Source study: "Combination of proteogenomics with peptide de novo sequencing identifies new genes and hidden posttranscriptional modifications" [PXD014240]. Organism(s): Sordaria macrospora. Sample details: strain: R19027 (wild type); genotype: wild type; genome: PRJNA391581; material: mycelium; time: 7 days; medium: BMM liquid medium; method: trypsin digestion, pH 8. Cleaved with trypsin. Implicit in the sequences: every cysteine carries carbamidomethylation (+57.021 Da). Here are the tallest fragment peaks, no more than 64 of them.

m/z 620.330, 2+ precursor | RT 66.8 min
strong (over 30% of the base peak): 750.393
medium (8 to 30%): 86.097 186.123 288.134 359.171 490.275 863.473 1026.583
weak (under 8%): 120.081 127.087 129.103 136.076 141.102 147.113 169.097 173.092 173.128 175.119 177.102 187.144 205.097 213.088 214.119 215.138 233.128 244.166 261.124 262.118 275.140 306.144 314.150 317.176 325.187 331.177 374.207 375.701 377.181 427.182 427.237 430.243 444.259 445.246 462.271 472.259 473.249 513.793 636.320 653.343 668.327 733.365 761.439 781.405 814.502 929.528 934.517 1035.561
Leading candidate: GFTALPYPAFR
Probability correct: 99%
PTMs: none; Formula: C61H86N14O14; Calculated monoisotopic mass: 1238.6448 Da; Matched intensity: 77%; Bond coverage: 7 of 10; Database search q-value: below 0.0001; Species: Sordaria macrospora; Neutral mass: 1238.645 Da; Specificity: one end was not made by the enzyme; Stretches of unproven order: G1-F2, P8-F10
Matched peaks:
* 175.119 = y1
* 653.343 = y5
* 375.701 = y6(2+)
* 863.473 = y7
* 934.517 = y8
* 1035.561 = y9
* 205.097 = b2
* 306.144 = b3
* 377.181 = b4
* 490.275 = b5
* 750.393 = b7
* 473.249 = y4-NH3
* 636.320 = y5-NH3
* 733.365 = y6-NH3
* 288.134 = b3-H2O
* 359.171 = b4-H2O
* 472.259 = b5-H2O
* 177.102 = a2
* 462.271 = a5
* 141.102 = internal-PA-CO
* 169.097 = internal-PA
* 173.092 = internal-TA
* 233.128 = internal-PY-CO
* 261.124 = internal-PY
* 374.207 = internal-LPY
* 445.246 = internal-ALPY
* 86.097 = L/I immonium
* 120.081 = F immonium
* 136.076 = Y immonium